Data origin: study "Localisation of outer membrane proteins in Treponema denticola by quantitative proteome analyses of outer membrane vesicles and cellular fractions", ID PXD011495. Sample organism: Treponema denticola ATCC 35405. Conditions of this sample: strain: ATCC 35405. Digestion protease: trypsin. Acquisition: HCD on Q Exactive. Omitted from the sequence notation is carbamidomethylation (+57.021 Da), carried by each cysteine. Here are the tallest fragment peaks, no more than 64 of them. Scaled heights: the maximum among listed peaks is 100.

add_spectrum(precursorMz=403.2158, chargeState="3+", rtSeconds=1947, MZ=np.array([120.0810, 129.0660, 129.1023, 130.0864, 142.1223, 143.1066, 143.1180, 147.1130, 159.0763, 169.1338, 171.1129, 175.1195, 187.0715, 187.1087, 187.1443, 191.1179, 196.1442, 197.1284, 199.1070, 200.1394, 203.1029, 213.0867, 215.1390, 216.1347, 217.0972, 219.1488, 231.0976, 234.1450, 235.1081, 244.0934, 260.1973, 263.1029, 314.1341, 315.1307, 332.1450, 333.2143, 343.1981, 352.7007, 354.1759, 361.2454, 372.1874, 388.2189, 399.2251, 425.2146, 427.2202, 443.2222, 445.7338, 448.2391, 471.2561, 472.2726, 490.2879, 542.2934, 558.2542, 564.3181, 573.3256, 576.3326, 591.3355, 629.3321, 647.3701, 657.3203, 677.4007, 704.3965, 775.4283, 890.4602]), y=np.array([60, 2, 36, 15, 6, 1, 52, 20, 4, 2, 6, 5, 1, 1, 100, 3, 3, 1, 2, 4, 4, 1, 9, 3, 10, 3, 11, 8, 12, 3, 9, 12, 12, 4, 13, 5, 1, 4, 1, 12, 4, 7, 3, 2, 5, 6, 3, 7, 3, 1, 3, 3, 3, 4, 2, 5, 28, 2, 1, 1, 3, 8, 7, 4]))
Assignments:
120.0810	immonium F
143.1180	a2+
129.1023	y1-H2O+
147.1130	y1+
130.0864	y1-NH3+
704.3965	y7+
234.1450	y2+
388.2189	y8++
448.2391	y4+
775.4283	y8+
171.1129	b2+
576.3326	y5+
333.2143	y3+
352.7007	y7++
890.4602	y9+
315.1307	int. DAGA
372.1874	b8-NH3++
244.0934	int. DAG
216.1347	y2-H2O+
445.7338	y9++
647.3701	y6+
343.1981	int. KDV
Likeliest peptide: AVFDAGAKDVSK (99%)
Theoretical neutral mass: 1206.6245 Da
Precursor error: +0.9 ppm
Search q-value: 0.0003
Protein match: Urocanate hydratase (hutU, Q73JG9)
Organism: Treponema denticola
Residues whose order the peaks leave open: A1-V2